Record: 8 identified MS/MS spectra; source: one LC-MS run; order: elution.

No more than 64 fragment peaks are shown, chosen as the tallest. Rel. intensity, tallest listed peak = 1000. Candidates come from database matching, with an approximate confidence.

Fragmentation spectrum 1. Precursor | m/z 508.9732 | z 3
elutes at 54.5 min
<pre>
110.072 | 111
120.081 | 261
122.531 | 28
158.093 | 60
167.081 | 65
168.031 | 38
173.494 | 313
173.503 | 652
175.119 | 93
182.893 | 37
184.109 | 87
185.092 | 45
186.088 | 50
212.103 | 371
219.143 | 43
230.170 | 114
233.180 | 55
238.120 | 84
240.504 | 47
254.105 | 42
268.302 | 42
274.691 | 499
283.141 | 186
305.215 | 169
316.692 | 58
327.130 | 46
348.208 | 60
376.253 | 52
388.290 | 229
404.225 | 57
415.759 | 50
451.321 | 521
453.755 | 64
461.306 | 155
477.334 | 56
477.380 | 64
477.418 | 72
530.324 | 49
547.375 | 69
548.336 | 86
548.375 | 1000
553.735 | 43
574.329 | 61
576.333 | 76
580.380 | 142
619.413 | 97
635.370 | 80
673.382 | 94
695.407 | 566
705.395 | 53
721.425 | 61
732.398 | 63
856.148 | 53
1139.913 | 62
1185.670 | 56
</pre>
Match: FK(+304.21)DPNAPK(+304.21)
Chance of being right: 0.95
Calculated mass: 1523.8957 Da
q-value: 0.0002
Marked peaks:
<pre>
110.072 | 111 <?>
120.081 | 261 <Imm-F>
122.531 | 28 <?>
158.093 | 60 <int NA-CO>
167.081 | 65 <?>
168.031 | 38 <?>
173.494 | 313 <?>
173.503 | 652 <?>
175.119 | 93 <?>
182.893 | 37 <?>
184.109 | 87 <int PN-CO>
185.092 | 45 <?>
186.088 | 50 <int NA>
212.103 | 371 <int PN>
219.143 | 43 <?>
230.170 | 114 <?>
233.180 | 55 <?>
238.120 | 84 <?>
240.504 | 47 <?>
254.105 | 42 <?>
268.302 | 42 <?>
274.691 | 499 <y2²⁺>
283.141 | 186 <int PNA>
305.215 | 169 <intact tag>
316.692 | 58 <?>
327.130 | 46 <int DPN>
348.208 | 60 <b3²⁺>
376.253 | 52 <?>
388.290 | 229 <?>
404.225 | 57 <?>
415.759 | 50 <y5²⁺>
451.321 | 521 <y1>
453.755 | 64 <b5²⁺>
461.306 | 155 <?>
477.334 | 56 <?>
477.380 | 64 <?>
477.418 | 72 <?>
530.324 | 49 <?>
547.375 | 69 <?>
548.336 | 86 <int K(+304.21)D>
548.375 | 1000 <y2>
553.735 | 43 <?>
574.329 | 61 <?>
576.333 | 76 <?>
580.380 | 142 <b2>
619.413 | 97 <y3>
635.370 | 80 <?>
673.382 | 94 <?>
695.407 | 566 <b3>
705.395 | 53 <?>
721.425 | 61 <?>
732.398 | 63 <?>
856.148 | 53 <?>
1139.913 | 62 <?>
1185.670 | 56 <?>
</pre>

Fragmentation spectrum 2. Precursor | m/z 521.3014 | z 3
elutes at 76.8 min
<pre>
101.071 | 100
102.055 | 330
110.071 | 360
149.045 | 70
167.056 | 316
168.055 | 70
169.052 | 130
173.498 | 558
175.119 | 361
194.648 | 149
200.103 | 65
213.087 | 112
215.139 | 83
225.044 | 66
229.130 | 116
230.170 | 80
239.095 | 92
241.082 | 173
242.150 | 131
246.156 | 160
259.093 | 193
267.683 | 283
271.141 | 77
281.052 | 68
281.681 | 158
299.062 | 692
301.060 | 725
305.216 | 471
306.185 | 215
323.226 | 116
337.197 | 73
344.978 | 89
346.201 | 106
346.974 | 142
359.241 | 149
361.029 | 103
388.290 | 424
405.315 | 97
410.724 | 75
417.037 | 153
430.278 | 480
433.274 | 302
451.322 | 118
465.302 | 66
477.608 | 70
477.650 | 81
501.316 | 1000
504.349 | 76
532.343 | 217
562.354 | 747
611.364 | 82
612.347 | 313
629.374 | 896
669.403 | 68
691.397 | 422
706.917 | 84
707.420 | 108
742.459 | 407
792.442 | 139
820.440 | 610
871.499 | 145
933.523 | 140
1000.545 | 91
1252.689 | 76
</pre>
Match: K(+304.21)EEELQAALAR
Chance of being right: 0.98
Calculated mass: 1560.8796 Da
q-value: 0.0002
Marked peaks:
<pre>
101.071 | 100 <Imm-Q>
102.055 | 330 <Imm-E>
110.071 | 360 <?>
149.045 | 70 <?>
167.056 | 316 <?>
168.055 | 70 <?>
169.052 | 130 <?>
173.498 | 558 <?>
175.119 | 361 <y1>
194.648 | 149 <?>
200.103 | 65 <int QA>
213.087 | 112 <?>
215.139 | 83 <?>
225.044 | 66 <?>
229.130 | 116 <y2-NH3>
230.170 | 80 <?>
239.095 | 92 <?>
241.082 | 173 <int EE-H2O>
242.150 | 131 <int LQ>
246.156 | 160 <y2>
259.093 | 193 <int EE>
267.683 | 283 <?>
271.141 | 77 <int QAA>
281.052 | 68 <?>
281.681 | 158 <b2²⁺>
299.062 | 692 <?>
301.060 | 725 <?>
305.216 | 471 <intact tag>
306.185 | 215 <?>
323.226 | 116 <?>
337.197 | 73 <b3-H2O²⁺>
344.978 | 89 <?>
346.201 | 106 <b3²⁺>
346.974 | 142 <?>
359.241 | 149 <y3>
361.029 | 103 <?>
388.290 | 424 <?>
405.315 | 97 <a1>
410.724 | 75 <b4²⁺>
417.037 | 153 <?>
430.278 | 480 <y4>
433.274 | 302 <?>
451.322 | 118 <?>
465.302 | 66 <?>
477.608 | 70 <?>
477.650 | 81 <?>
501.316 | 1000 <y5>
504.349 | 76 <?>
532.343 | 217 <?>
562.354 | 747 <b2>
611.364 | 82 <?>
612.347 | 313 <y6-NH3>
629.374 | 896 <y6>
669.403 | 68 <?>
691.397 | 422 <b3>
706.917 | 84 <?>
707.420 | 108 <?>
742.459 | 407 <y7>
792.442 | 139 <a4>
820.440 | 610 <b4>
871.499 | 145 <y8>
933.523 | 140 <b5>
1000.545 | 91 <y9>
1252.689 | 76 <?>
</pre>

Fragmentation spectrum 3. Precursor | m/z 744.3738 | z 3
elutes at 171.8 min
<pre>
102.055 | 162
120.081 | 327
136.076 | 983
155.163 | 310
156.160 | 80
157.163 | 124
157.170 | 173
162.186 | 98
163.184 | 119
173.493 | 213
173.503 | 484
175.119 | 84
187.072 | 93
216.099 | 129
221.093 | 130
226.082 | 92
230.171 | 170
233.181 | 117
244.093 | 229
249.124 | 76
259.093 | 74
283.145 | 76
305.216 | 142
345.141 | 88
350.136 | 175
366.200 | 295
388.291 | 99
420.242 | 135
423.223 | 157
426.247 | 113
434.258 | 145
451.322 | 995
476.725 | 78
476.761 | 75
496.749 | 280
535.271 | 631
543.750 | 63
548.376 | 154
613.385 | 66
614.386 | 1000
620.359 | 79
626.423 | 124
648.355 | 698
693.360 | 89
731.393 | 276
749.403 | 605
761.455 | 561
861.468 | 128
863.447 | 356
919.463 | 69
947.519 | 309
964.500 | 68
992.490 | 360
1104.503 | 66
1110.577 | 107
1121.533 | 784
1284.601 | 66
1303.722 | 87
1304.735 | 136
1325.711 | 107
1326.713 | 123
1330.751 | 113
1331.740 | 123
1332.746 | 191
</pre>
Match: (+304.21)-DDITNEEYGEFYK(+304.21)
Chance of being right: 0.99
Calculated mass: 2230.0927 Da
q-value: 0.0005
From protein: Heat shock protein HSP 90-alpha (Hsp90aa1, P07901)
Protein positions: 303-315
Cleavage: one end was not made by the enzyme
Marked peaks:
<pre>
102.055 | 162 <Imm-E>
120.081 | 327 <Imm-F>
136.076 | 983 <Imm-Y>
155.163 | 310 <?>
156.160 | 80 <?>
157.163 | 124 <?>
157.170 | 173 <?>
162.186 | 98 <?>
163.184 | 119 <?>
173.493 | 213 <?>
173.503 | 484 <?>
175.119 | 84 <?>
187.072 | 93 <int GE>
216.099 | 129 <int TN>
221.093 | 130 <int YG>
226.082 | 92 <int NE-H2O>
230.171 | 170 <?>
233.181 | 117 <?>
244.093 | 229 <int NE>
249.124 | 76 <?>
259.093 | 74 <int EE>
283.145 | 76 <?>
305.216 | 142 <intact tag>
345.141 | 88 <int TNE>
350.136 | 175 <int EYG>
366.200 | 295 <?>
388.291 | 99 <?>
420.242 | 135 <b1>
423.223 | 157 <?>
426.247 | 113 <?>
434.258 | 145 <?>
451.322 | 995 <y1>
476.725 | 78 <?>
476.761 | 75 <?>
496.749 | 280 <?>
535.271 | 631 <b2>
543.750 | 63 <?>
548.376 | 154 <?>
613.385 | 66 <?>
614.386 | 1000 <y2>
620.359 | 79 <a3>
626.423 | 124 <?>
648.355 | 698 <b3>
693.360 | 89 <?>
731.393 | 276 <b4-H2O>
749.403 | 605 <b4>
761.455 | 561 <y3>
861.468 | 128 <?>
863.447 | 356 <b5>
919.463 | 69 <?>
947.519 | 309 <y5>
964.500 | 68 <a6>
992.490 | 360 <b6>
1104.503 | 66 <b7-NH3>
1110.577 | 107 <y6>
1121.533 | 784 <b7>
1284.601 | 66 <b8>
1303.722 | 87 <?>
1304.735 | 136 <?>
1325.711 | 107 <?>
1326.713 | 123 <?>
1330.751 | 113 <?>
1331.740 | 123 <?>
1332.746 | 191 <?>
</pre>

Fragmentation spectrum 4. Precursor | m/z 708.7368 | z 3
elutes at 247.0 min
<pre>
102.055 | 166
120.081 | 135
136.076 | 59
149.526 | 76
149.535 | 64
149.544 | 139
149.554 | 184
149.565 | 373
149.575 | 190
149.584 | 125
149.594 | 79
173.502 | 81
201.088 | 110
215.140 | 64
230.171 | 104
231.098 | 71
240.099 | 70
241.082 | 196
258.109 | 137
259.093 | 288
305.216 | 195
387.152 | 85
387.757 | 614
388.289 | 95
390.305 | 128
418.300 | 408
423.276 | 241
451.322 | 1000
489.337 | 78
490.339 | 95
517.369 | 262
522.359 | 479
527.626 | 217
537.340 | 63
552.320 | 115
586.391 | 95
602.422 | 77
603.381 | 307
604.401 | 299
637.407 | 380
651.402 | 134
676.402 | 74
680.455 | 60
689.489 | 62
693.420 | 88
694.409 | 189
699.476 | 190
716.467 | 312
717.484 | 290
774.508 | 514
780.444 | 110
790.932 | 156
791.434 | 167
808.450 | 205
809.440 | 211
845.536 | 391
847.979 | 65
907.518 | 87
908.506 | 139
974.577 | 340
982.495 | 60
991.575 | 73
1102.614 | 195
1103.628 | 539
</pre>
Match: (+304.21)-LVSIGAEEIVDGN(+0.98)AK(+304.21)
Chance of being right: 0.95
Calculated mass: 2123.1971 Da
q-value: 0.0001
From protein: Alpha-actinin-4 (Actn4, P57780)
Protein positions: 127-141
Marked peaks:
<pre>
102.055 | 166 <Imm-E>
120.081 | 135 <?>
136.076 | 59 <?>
149.526 | 76 <?>
149.535 | 64 <?>
149.544 | 139 <?>
149.554 | 184 <?>
149.565 | 373 <?>
149.575 | 190 <?>
149.584 | 125 <?>
149.594 | 79 <?>
173.502 | 81 <?>
201.088 | 110 <int AE>
215.140 | 64 <?>
230.171 | 104 <?>
231.098 | 71 <int EE-CO>
240.099 | 70 <int GAE-H2O>
241.082 | 196 <int EE-H2O>
258.109 | 137 <int GAE>
259.093 | 288 <int EE>
305.216 | 195 <intact tag>
387.152 | 85 <int GAEE>
387.757 | 614 <?>
388.289 | 95 <?>
390.305 | 128 <a1>
418.300 | 408 <b1>
423.276 | 241 <?>
451.322 | 1000 <y1>
489.337 | 78 <?>
490.339 | 95 <?>
517.369 | 262 <b2>
522.359 | 479 <y2>
527.626 | 217 <?>
537.340 | 63 <?>
552.320 | 115 <?>
586.391 | 95 <b3-H2O>
602.422 | 77 <?>
603.381 | 307 <?>
604.401 | 299 <b3>
637.407 | 380 <?>
651.402 | 134 <?>
676.402 | 74 <y4-H2O>
680.455 | 60 <?>
689.489 | 62 <a4>
693.420 | 88 <?>
694.409 | 189 <y4>
699.476 | 190 <b4-H2O>
716.467 | 312 <?>
717.484 | 290 <b4>
774.508 | 514 <b5>
780.444 | 110 <?>
790.932 | 156 <?>
791.434 | 167 <?>
808.450 | 205 <?>
809.440 | 211 <y5>
845.536 | 391 <?>
847.979 | 65 <?>
907.518 | 87 <?>
908.506 | 139 <y6>
974.577 | 340 <?>
982.495 | 60 <?>
991.575 | 73 <?>
1102.614 | 195 <?>
1103.628 | 539 <b8>
</pre>

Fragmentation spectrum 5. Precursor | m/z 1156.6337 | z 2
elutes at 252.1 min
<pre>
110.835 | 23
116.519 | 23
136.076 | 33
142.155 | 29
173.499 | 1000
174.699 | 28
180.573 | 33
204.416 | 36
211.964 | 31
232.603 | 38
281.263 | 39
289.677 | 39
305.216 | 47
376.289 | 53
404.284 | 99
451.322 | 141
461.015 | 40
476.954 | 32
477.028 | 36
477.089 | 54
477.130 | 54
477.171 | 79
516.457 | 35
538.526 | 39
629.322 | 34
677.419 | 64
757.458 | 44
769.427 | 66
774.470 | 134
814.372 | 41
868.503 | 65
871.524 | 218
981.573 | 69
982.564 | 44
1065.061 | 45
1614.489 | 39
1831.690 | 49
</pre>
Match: (+304.21)-VSMFVLGTGDEPPPEK(+304.21) with an M+1 precursor
Chance of being right: 0.99
Calculated mass: 2310.2427 Da
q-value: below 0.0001
From protein: Myoferlin (Myof, Q69ZN7)
Protein positions: 318-333
Marked peaks:
<pre>
110.835 | 23 <?>
116.519 | 23 <?>
136.076 | 33 <?>
142.155 | 29 <?>
173.499 | 1000 <?>
174.699 | 28 <?>
180.573 | 33 <?>
204.416 | 36 <?>
211.964 | 31 <?>
232.603 | 38 <?>
281.263 | 39 <?>
289.677 | 39 <?>
305.216 | 47 <intact tag>
376.289 | 53 <a1>
404.284 | 99 <b1>
451.322 | 141 <y1>
461.015 | 40 <?>
476.954 | 32 <?>
477.028 | 36 <?>
477.089 | 54 <?>
477.130 | 54 <?>
477.171 | 79 <?>
516.457 | 35 <?>
538.526 | 39 <?>
629.322 | 34 <?>
677.419 | 64 <y3>
757.458 | 44 <?>
769.427 | 66 <b4>
774.470 | 134 <y4>
814.372 | 41 <?>
868.503 | 65 <b5>
871.524 | 218 <y5>
981.573 | 69 <b6>
982.564 | 44 <y6-H2O>
1065.061 | 45 <?>
1614.489 | 39 <?>
1831.690 | 49 <?>
</pre>

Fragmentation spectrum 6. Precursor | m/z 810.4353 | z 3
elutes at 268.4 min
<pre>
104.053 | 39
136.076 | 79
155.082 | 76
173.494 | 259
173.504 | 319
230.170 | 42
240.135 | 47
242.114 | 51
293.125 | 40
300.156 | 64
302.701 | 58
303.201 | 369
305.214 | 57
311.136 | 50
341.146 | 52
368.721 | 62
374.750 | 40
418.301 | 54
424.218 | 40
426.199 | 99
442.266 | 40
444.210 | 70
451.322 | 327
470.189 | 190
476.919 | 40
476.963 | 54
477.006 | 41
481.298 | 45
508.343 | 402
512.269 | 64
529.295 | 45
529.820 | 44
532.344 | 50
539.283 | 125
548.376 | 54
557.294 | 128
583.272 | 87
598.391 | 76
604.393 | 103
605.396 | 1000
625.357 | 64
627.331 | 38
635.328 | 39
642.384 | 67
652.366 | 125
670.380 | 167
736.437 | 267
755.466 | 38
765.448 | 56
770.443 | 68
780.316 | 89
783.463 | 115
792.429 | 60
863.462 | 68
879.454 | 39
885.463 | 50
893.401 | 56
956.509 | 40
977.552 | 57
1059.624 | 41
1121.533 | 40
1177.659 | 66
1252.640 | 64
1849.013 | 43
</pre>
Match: SGLGELILPENEPGSSIMPGK(+304.21)
Chance of being right: 0.90
Calculated mass: 2428.2844 Da
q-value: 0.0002
From protein: Fumarate hydratase, mitochondrial (Fh, P97807)
Protein positions: 348-368
Marked peaks:
<pre>
104.053 | 39 <Imm-M>
136.076 | 79 <?>
155.082 | 76 <int PG>
173.494 | 259 <?>
173.504 | 319 <?>
230.170 | 42 <?>
240.135 | 47 <b3-H2O>
242.114 | 51 <int PGS>
293.125 | 40 <?>
300.156 | 64 <int LGE>
302.701 | 58 <?>
303.201 | 369 <y3²⁺>
305.214 | 57 <intact tag>
311.136 | 50 <?>
341.146 | 52 <int PEN>
368.721 | 62 <y4²⁺>
374.750 | 40 <?>
418.301 | 54 <?>
424.218 | 40 <?>
426.199 | 99 <b5-H2O>
442.266 | 40 <?>
444.210 | 70 <b5>
451.322 | 327 <y1>
470.189 | 190 <int PENE>
476.919 | 40 <?>
476.963 | 54 <?>
477.006 | 41 <?>
481.298 | 45 <?>
508.343 | 402 <y2>
512.269 | 64 <?>
529.295 | 45 <?>
529.820 | 44 <?>
532.344 | 50 <?>
539.283 | 125 <b6-H2O>
548.376 | 54 <?>
557.294 | 128 <b6>
583.272 | 87 <?>
598.391 | 76 <?>
604.393 | 103 <?>
605.396 | 1000 <y3>
625.357 | 64 <?>
627.331 | 38 <?>
635.328 | 39 <?>
642.384 | 67 <a7>
652.366 | 125 <b7-H2O>
670.380 | 167 <b7>
736.437 | 267 <y4>
755.466 | 38 <a8>
765.448 | 56 <b8-H2O>
770.443 | 68 <?>
780.316 | 89 <?>
783.463 | 115 <b8>
792.429 | 60 <?>
863.462 | 68 <?>
879.454 | 39 <?>
885.463 | 50 <?>
893.401 | 56 <?>
956.509 | 40 <?>
977.552 | 57 <?>
1059.624 | 41 <?>
1121.533 | 40 <?>
1177.659 | 66 <y9>
1252.640 | 64 <b12>
1849.013 | 43 <?>
</pre>

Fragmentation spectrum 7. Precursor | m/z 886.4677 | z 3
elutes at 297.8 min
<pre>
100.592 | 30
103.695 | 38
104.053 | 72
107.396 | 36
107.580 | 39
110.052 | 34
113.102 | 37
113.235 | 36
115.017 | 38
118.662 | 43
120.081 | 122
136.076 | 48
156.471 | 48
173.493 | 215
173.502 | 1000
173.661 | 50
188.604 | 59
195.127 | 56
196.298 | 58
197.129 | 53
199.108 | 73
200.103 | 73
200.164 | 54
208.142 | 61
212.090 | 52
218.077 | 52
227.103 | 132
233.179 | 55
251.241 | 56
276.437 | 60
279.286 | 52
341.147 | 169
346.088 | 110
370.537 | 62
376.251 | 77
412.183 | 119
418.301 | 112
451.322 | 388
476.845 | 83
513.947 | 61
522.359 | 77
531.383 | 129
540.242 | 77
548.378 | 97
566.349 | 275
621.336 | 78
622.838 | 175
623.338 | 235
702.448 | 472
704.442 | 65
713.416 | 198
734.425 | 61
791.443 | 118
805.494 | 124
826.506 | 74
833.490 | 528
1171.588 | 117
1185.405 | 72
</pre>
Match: (+304.21)-LLGNMPENAQIDDDLFDK(+304.21) with an M+1 precursor
Chance of being right: 0.98
Calculated mass: 2655.3711 Da
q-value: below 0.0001
From protein: Non-SMC condensin I complex, subunit G (Ncapg, E9PWG6)
Protein positions: 125-142
Marked peaks:
<pre>
100.592 | 30 <?>
103.695 | 38 <?>
104.053 | 72 <Imm-M>
107.396 | 36 <?>
107.580 | 39 <?>
110.052 | 34 <?>
113.102 | 37 <?>
113.235 | 36 <?>
115.017 | 38 <?>
118.662 | 43 <?>
120.081 | 122 <Imm-F>
136.076 | 48 <?>
156.471 | 48 <?>
173.493 | 215 <?>
173.502 | 1000 <?>
173.661 | 50 <?>
188.604 | 59 <?>
195.127 | 56 <?>
196.298 | 58 <?>
197.129 | 53 <?>
199.108 | 73 <?>
200.103 | 73 <?>
200.164 | 54 <?>
208.142 | 61 <?>
212.090 | 52 <?>
218.077 | 52 <?>
227.103 | 132 <?>
233.179 | 55 <?>
251.241 | 56 <?>
276.437 | 60 <?>
279.286 | 52 <?>
341.147 | 169 <int PEN>
346.088 | 110 <int DDD>
370.537 | 62 <?>
376.251 | 77 <?>
412.183 | 119 <int PENA>
418.301 | 112 <b1>
451.322 | 388 <y1>
476.845 | 83 <?>
513.947 | 61 <?>
522.359 | 77 <?>
531.383 | 129 <b2>
540.242 | 77 <int PENAQ>
548.378 | 97 <?>
566.349 | 275 <y2>
621.336 | 78 <?>
622.838 | 175 <?>
623.338 | 235 <?>
702.448 | 472 <b4>
704.442 | 65 <?>
713.416 | 198 <y3>
734.425 | 61 <?>
791.443 | 118 <?>
805.494 | 124 <a5>
826.506 | 74 <y4>
833.490 | 528 <b5>
1171.588 | 117 <y7>
1185.405 | 72 <?>
</pre>

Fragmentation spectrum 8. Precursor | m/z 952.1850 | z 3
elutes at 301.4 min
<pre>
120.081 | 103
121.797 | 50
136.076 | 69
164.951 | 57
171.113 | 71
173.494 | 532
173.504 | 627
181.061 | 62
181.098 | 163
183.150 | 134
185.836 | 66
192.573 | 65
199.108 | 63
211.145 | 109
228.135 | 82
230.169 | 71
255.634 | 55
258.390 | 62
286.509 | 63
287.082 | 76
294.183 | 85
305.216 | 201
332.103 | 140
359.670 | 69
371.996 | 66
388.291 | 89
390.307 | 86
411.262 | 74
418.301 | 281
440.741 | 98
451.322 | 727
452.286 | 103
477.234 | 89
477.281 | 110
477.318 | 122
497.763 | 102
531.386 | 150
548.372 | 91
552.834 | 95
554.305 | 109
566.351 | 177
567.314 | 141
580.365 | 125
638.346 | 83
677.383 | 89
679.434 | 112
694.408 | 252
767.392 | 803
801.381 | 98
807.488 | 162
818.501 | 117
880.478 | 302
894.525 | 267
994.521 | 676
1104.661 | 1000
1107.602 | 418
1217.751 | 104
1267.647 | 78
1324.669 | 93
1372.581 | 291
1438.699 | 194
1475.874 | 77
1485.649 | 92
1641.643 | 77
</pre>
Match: (+304.21)-FDAELNIC(+57.02)GNPTLPLSIQDK(+304.21) with an M+1 precursor
Chance of being right: 0.99
Calculated mass: 2852.5239 Da
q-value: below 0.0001
From protein: DNA helicase B (Helb, Q6NVF4)
Protein positions: 656-675
Marked peaks:
<pre>
120.081 | 103 <Imm-F>
121.797 | 50 <?>
136.076 | 69 <?>
164.951 | 57 <?>
171.113 | 71 <int PT-CO>
173.494 | 532 <?>
173.504 | 627 <?>
181.061 | 62 <?>
181.098 | 163 <int PT-H2O>
183.150 | 134 <int LP-CO>
185.836 | 66 <?>
192.573 | 65 <?>
199.108 | 63 <int PT>
211.145 | 109 <int LP>
228.135 | 82 <int LN>
230.169 | 71 <?>
255.634 | 55 <?>
258.390 | 62 <?>
286.509 | 63 <?>
287.082 | 76 <?>
294.183 | 85 <?>
305.216 | 201 <intact tag>
332.103 | 140 <int C(+57.02)GN>
359.670 | 69 <?>
371.996 | 66 <?>
388.291 | 89 <?>
390.307 | 86 <?>
411.262 | 74 <int LPLS>
418.301 | 281 <?>
440.741 | 98 <?>
451.322 | 727 <y1>
452.286 | 103 <b1>
477.234 | 89 <?>
477.281 | 110 <?>
477.318 | 122 <?>
497.763 | 102 <?>
531.386 | 150 <?>
548.372 | 91 <?>
552.834 | 95 <y7²⁺>
554.305 | 109 <?>
566.351 | 177 <y2>
567.314 | 141 <b2>
580.365 | 125 <?>
638.346 | 83 <b3>
677.383 | 89 <y3-NH3>
679.434 | 112 <?>
694.408 | 252 <y3>
767.392 | 803 <b4>
801.381 | 98 <?>
807.488 | 162 <y4>
818.501 | 117 <?>
880.478 | 302 <b5>
894.525 | 267 <y5>
994.521 | 676 <b6>
1104.661 | 1000 <y7>
1107.602 | 418 <b7>
1217.751 | 104 <y8>
1267.647 | 78 <b8>
1324.669 | 93 <b9>
1372.581 | 291 <?>
1438.699 | 194 <b10>
1475.874 | 77 <?>
1485.649 | 92 <?>
1641.643 | 77 <?>
</pre>

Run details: Organism(s): Mus musculus. The peptides come from proteins digested with trypsin. Tandem mass spectra were obtained on Orbitrap Fusion by means of HCD fragmentation.